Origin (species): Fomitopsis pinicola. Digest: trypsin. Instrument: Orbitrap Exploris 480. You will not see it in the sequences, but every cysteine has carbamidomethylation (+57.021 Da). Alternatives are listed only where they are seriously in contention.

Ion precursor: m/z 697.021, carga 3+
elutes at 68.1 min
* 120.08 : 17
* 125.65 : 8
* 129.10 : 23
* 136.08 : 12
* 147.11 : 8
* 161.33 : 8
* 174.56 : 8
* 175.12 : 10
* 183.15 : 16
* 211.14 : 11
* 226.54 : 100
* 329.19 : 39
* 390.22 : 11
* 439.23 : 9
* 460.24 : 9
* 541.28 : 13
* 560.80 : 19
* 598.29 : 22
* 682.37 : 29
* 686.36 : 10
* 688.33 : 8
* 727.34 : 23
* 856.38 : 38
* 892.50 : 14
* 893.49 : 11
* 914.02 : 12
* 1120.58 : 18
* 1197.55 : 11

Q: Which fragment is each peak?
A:
m/z 175.12: y1 +R
m/z 329.19: y3 +GP
m/z 541.28: y5 +PD
m/z 598.29: y6 +G
m/z 727.34: y7 +E
m/z 856.38: y8 +E
m/z 1197.55: y12
m/z 682.37: b5
m/z 390.22: b6++ +P
m/z 892.50: b7 +L
m/z 1120.58: b10 +GNG
m/z 560.80: b10++
m/z 183.15: internal-LP-CO
m/z 211.14: internal-LP
m/z 439.23: internal-PLGNG

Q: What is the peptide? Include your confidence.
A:
  WRPELPLGNGLEEGPDGPR	99%

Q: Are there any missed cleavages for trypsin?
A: No missed sites.

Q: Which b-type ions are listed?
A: b5, b6, b7 and b10.

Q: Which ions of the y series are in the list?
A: y1, y3, y5, y6, y7, y8 and y12.